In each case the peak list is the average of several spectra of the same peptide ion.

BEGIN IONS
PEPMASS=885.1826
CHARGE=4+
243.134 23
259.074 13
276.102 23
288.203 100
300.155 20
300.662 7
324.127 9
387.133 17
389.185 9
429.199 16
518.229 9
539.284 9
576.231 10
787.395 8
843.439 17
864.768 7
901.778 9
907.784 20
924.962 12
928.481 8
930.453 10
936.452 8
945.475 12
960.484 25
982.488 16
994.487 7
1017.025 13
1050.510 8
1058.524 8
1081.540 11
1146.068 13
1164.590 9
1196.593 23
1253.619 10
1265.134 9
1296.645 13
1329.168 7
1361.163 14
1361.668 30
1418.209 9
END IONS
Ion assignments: y2 +LR 288.203, y7 936.452, y13^2+ 843.439, y14^2+ +Y 924.962, y15^2+ +A 960.484, y16^2+ +L 1017.025, y17^2+ +E 1081.540, y18^2+ +E 1146.068, y19^2+ +T 1196.593, y21^2+ +SL 1296.645, y21^3+ 864.768, y22^2+ +E 1361.163, y22^3+ 907.784, y23^3+ +I 945.475, b3 +ADL 300.155, b4 +E 429.199, b5 +M[Oxidation] 576.231, y15-64^2+ 928.481, y19-64^2+ 1164.590, y22-64^2+ 1329.168, LE internal 243.134, M[Oxidation]Q internal 276.102, M[Oxidation]QI internal 389.185, LEM[Oxidation]Q internal 518.229, y22^2+ isotope 1361.668
Interpretation: ADLEM[Oxidation]QIESLTEELAYLKKNHEEEM[Oxidation]KDLR, 99%
PTMs: oxidation on M5 and oxidation on M25; Calculated monoisotopic mass: 3536.7015 Da; Matched intensity: 75%; Bonds covered: 15 of 28; Protein: Keratin, type I cytoskeletal 10 (KRT10, P13645); Protein positions: 267-295; Organism: Homo sapiens; Residues whose order the peaks leave open: A1-L3, S9-L10, L17-E22, E23-D27, L28-R29

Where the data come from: The sample under study is from Homo sapiens. Which fragmentation method? HCD.